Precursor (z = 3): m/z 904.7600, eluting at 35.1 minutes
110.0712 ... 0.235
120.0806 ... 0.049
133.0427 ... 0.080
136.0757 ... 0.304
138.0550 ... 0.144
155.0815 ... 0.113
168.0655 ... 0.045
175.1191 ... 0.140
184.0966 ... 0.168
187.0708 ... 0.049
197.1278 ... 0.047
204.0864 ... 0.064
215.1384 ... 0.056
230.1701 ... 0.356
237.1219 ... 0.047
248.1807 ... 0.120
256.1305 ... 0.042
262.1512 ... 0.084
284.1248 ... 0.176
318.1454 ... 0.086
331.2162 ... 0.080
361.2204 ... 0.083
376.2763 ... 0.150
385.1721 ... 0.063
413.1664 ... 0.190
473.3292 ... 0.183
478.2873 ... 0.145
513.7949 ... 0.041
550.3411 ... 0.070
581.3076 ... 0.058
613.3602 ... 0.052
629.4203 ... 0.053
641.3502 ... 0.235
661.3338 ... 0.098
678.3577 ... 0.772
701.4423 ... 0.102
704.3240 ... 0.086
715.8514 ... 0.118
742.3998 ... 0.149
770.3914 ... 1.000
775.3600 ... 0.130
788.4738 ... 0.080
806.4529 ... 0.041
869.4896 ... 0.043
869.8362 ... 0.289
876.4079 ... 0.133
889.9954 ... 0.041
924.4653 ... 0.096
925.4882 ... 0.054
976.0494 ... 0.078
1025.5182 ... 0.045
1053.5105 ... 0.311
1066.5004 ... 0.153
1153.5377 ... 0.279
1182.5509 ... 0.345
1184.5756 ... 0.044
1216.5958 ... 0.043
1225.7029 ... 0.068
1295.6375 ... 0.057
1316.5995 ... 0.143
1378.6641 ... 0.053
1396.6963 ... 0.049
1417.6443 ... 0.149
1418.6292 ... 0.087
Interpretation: (+229.16)-TFYEPGEEITYSC(+57.02)K(+100.02)PGYVSR (confidence 0.90)
Mods: a TMT 6/10/11-plex tag on the N-terminus, carbamidomethylation on C13 and succinylation on K14
Intensity explained: 68%
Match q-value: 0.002
Protein match: Beta-2-glycoprotein 1 (APOH, P02749)
Neutral mass: 2711.258 Da
Residues the ladder does not order: P5-G6, C13-K14, G16-Y17
Peak annotations:
110.0712 ... 0.235 = unassigned
120.0806 ... 0.049 = immonium F
133.0427 ... 0.080 = immonium C(cam)
136.0757 ... 0.304 = immonium Y
138.0550 ... 0.144 = unassigned
155.0815 ... 0.113 = PG internal
168.0655 ... 0.045 = unassigned
175.1191 ... 0.140 = y1
184.0966 ... 0.168 = unassigned
187.0708 ... 0.049 = GE internal
197.1278 ... 0.047 = IT-H2O internal
204.0864 ... 0.064 = unassigned
215.1384 ... 0.056 = IT internal
230.1701 ... 0.356 = whole tag
237.1219 ... 0.047 = unassigned
248.1807 ... 0.120 = unassigned
256.1305 ... 0.042 = unassigned
262.1512 ... 0.084 = y2
284.1248 ... 0.176 = EPG internal
318.1454 ... 0.086 = PGY internal
331.2162 ... 0.080 = b1
361.2204 ... 0.083 = y3
376.2763 ... 0.150 = unassigned
385.1721 ... 0.063 = unassigned
413.1664 ... 0.190 = EPGE internal
473.3292 ... 0.183 = unassigned
478.2873 ... 0.145 = b2
513.7949 ... 0.041 = unassigned
550.3411 ... 0.070 = unassigned
581.3076 ... 0.058 = y5
613.3602 ... 0.052 = a3
629.4203 ... 0.053 = unassigned
641.3502 ... 0.235 = b3
661.3338 ... 0.098 = y6-NH3
678.3577 ... 0.772 = y6
701.4423 ... 0.102 = unassigned
704.3240 ... 0.086 = unassigned
715.8514 ... 0.118 = unassigned
742.3998 ... 0.149 = a4
770.3914 ... 1.000 = b4
775.3600 ... 0.130 = unassigned
788.4738 ... 0.080 = unassigned
806.4529 ... 0.041 = unassigned
869.4896 ... 0.043 = unassigned
869.8362 ... 0.289 = unassigned
876.4079 ... 0.133 = unassigned
889.9954 ... 0.041 = unassigned
924.4653 ... 0.096 = b6
925.4882 ... 0.054 = unassigned
976.0494 ... 0.078 = unassigned
1025.5182 ... 0.045 = a7
1053.5105 ... 0.311 = b7
1066.5004 ... 0.153 = y8
1153.5377 ... 0.279 = y9
1182.5509 ... 0.345 = b8
1184.5756 ... 0.044 = unassigned
1216.5958 ... 0.043 = unassigned
1225.7029 ... 0.068 = unassigned
1295.6375 ... 0.057 = b9
1316.5995 ... 0.143 = y10
1378.6641 ... 0.053 = b10-H2O
1396.6963 ... 0.049 = b10
1417.6443 ... 0.149 = y11
1418.6292 ... 0.087 = unassigned

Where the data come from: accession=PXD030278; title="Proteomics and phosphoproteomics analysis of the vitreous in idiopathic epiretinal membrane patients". The sample derives from Homo sapiens. Recorded for this sample: material: vitreous humor. Digestion: trypsin. Instrument used: Orbitrap Exploris 480. Fragmentation used: HCD.